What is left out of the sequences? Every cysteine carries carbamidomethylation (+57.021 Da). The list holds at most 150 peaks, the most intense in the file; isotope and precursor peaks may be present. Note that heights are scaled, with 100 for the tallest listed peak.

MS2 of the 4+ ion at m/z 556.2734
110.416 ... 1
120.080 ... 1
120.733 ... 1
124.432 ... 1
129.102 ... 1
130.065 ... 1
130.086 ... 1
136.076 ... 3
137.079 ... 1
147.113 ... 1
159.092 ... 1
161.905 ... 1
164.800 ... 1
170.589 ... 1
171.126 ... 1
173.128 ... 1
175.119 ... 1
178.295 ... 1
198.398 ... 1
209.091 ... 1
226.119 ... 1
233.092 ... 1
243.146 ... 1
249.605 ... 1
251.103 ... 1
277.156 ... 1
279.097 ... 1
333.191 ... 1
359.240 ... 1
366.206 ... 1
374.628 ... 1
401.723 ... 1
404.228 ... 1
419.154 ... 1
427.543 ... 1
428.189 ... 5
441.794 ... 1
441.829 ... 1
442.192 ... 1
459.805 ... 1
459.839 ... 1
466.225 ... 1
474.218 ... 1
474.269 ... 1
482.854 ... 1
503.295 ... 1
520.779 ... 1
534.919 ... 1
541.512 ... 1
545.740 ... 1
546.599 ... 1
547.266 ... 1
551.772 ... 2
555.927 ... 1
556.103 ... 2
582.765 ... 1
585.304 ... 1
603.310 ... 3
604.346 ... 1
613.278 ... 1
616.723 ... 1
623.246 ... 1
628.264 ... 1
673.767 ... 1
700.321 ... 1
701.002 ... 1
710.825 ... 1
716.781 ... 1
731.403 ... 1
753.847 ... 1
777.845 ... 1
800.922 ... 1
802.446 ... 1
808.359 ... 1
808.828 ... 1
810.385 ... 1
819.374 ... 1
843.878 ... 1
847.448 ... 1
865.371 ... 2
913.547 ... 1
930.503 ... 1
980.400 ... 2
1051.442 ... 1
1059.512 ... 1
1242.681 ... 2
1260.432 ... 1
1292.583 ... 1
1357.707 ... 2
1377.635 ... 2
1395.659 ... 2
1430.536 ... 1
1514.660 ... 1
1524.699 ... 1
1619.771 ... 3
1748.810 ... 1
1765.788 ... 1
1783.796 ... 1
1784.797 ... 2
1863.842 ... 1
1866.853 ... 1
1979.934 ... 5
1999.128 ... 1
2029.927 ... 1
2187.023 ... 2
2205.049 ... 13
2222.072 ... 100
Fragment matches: y1+ +R (175.119), y3+ +LA (359.240), y4+ +D (474.269), y5+ +E (603.310), y6+ +K (731.403), y6++ (366.206), y7+ +A (802.446), y7++ (401.723), y8+ +Q (930.503), y11+ +ALQ (1242.681), y12+ +D (1357.707), y13+ +E[Cation:Ca] (1524.699), y14+++ +L (546.599), y16+ +ND (1866.853), y17+ +L (1979.934), b2+ +NK (243.146), b5+ +LND (585.304), b7+ +LE[Cation:Ca] (865.371), b8+ +D (980.400), b9+ +A (1051.442), b10++ +L (582.765), b11+ +Q (1292.583), b12++ +Q (710.825), b14+ +AK (1619.771), b14++ (810.385), b15+ +E (1748.810), b16+ +D (1863.842), y9-H2O++ (520.779), y13-H2O++ (753.847), b2-NH3+ (226.119), precursor-H2O++++ (551.772), precursor+ (2222.072)
Rank 1: NKLNDLEDALQQAKEDLAR and a calcium ion in place of two protons (+37.947 Da), position not fixed by the fragments (prob. 0.90)
Taxon: Homo sapiens

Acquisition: The specimen is from Homo sapiens. Affinity purification-mass spectrometry of Twin-Strep-tagged PD-1 expressed in Jurkat T cells to define the PD-1 interactome after contact with Raji B cells, with or without PD-L1 and the superantigen SEE. Cells were lysed before or 2 and 5 min after contact, with untagged PD-1 Jurkat cells as specificity controls, in three biological replicates. The runs here are peak lists from data-dependent runs used for spectral library building. Peptides were generated by digestion with trypsin. Run on Orbitrap Fusion Lumos. Charge deconvolution was applied to those fragments whose charge was readable.